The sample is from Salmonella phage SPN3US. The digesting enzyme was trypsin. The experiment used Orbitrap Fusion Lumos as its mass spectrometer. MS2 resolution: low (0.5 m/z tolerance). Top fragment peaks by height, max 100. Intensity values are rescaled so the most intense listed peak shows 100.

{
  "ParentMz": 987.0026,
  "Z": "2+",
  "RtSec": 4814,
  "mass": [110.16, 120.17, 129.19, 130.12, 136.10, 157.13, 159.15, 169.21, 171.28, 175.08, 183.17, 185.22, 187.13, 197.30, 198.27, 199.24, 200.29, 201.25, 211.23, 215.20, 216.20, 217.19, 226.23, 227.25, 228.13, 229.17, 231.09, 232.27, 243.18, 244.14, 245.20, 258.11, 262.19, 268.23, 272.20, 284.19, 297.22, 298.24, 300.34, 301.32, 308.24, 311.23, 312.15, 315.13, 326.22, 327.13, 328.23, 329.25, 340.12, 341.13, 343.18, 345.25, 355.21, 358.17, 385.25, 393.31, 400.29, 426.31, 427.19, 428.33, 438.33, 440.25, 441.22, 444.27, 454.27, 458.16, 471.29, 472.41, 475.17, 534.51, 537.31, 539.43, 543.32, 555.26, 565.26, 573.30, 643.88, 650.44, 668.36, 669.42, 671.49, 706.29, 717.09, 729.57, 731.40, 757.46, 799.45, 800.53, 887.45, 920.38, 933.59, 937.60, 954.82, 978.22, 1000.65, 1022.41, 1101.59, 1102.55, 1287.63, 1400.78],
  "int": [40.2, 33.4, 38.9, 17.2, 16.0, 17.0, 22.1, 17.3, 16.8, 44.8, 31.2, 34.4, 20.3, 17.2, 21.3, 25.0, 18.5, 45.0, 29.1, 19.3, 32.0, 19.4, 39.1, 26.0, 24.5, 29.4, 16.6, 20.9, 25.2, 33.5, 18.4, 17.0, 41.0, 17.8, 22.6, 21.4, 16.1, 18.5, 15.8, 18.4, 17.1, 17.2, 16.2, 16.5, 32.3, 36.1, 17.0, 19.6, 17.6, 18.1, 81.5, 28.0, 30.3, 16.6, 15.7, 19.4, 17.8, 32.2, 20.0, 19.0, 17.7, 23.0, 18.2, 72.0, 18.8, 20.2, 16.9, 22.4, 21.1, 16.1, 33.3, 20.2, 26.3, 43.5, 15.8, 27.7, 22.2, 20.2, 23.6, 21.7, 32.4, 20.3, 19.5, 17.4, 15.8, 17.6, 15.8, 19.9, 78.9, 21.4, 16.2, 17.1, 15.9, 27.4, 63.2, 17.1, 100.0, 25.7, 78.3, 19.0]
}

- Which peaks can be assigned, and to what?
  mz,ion
175.08,y1+ +R
343.18,y3+ +PA
444.27,y4+ +T
543.32,y5+ +V
671.49,y6+ +Q
800.53,y7+ +E
887.45,y8+ +S
1000.65,y9+ +L
1101.59,y10+ +T
1287.63,y11+ +W
1400.78,y12+ +L
358.17,b3+ +EVE
573.30,b5+ +NT
157.13,y1-H2O+
326.22,y3-NH3+
340.12,b3-H2O+
454.27,b4-H2O+
555.26,b5-H2O+
668.36,b6-H2O+
201.25,a2+
229.17,b2+ or y2-NH3+
978.22,parent-H2O++
159.15,Imm-W
1102.55,y10+ iso1

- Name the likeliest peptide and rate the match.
  #1 EVENTLWTLSEQVTPAR - firm

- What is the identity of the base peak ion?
  m/z 1101.59 is due to y10+, that is, the last 10 residues (TLSEQVTPAR), charge 1+.

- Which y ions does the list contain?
  y1, y3, y4, y5, y6, y7, y8, y9, y10, y11 and y12.